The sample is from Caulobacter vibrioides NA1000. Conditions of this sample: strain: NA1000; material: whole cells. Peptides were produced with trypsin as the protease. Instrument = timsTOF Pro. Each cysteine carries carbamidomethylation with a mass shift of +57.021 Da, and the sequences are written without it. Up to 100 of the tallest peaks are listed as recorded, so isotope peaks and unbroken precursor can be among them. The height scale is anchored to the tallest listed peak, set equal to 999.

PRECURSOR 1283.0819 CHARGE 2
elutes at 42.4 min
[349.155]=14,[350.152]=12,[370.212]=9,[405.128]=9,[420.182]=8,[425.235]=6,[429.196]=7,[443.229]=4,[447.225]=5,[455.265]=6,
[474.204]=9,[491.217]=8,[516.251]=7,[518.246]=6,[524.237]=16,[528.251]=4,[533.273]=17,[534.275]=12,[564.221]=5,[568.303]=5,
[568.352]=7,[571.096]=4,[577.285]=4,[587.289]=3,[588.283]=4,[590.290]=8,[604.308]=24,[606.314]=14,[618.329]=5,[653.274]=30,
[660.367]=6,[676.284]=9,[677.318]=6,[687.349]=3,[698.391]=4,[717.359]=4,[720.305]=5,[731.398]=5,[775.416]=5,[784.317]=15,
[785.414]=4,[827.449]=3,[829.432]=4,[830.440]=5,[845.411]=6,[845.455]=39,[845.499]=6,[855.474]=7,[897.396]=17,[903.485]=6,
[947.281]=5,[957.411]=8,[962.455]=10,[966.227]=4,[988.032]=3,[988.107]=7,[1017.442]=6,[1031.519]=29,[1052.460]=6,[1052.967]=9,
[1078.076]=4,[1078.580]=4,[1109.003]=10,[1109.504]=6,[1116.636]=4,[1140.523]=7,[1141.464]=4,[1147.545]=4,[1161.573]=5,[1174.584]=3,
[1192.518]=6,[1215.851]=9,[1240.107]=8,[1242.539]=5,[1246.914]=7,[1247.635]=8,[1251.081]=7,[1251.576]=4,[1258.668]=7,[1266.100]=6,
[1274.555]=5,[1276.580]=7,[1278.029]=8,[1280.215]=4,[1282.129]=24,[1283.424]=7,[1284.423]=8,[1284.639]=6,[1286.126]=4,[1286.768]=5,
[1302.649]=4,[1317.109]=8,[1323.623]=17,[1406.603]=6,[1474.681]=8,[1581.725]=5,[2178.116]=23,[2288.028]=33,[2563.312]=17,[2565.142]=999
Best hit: YNALAAQLGEEYTDELMEEM[+15.9949]TK
Reliability: 98%
Chemical formula: C109H169N25O42S2; Theoretical neutral mass: 2564.1298 Da; Mass error: +7.6 ppm; Matched intensity: 73%; Bonds covered: 13 of 21; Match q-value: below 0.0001
Explained peaks: 349.155 [b3], 516.251 [b5-NH3], 524.237 [y4], 533.273 [b5], 534.275 [b5 13C], 587.289 [b6-NH3], 604.308 [b6], 653.274 [y5], 784.317 [y6], 827.449 [b8-H2O], 845.455 [b8], 897.396 [y7], 962.455 [y8-CH4SO], 1031.519 [b10], 1052.460 [y18^2], 1052.967 [y18^2 13C], 1109.003 [y19^2], 1109.504 [y19^2 13C], 1141.464 [y9], 1192.518 [y21-H2O^2], 1242.539 [y10], 1251.081 [parent-CH4SO^2], 1251.576 [parent-CH4SO^2 13C], 1274.555 [parent-NH3^2], 1323.623 [b12], 2288.028 [y20], 2565.142 [parent]